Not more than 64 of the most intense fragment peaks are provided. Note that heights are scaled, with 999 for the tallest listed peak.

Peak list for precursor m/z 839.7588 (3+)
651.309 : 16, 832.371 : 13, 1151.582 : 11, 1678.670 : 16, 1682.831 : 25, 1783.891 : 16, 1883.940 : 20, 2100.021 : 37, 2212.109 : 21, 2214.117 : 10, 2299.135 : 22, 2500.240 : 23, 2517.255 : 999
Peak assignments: y6+ 651.309 | y16+ 1783.891 | y20+ 2212.109 | y21+ 2299.135 | precursor+ 2517.255
Shortlist:
- FASLDVTHAALVNSLW[Trp->Kynurenin]HFGGNEK [0.35]

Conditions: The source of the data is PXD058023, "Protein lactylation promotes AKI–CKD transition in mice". The material is from Mus musculus. Sample details: material: kidney. Digestion enzyme: trypsin. Which instrument? timsTOF Pro. Fragment peaks have been charge-reduced to 1+ wherever their charge could be determined.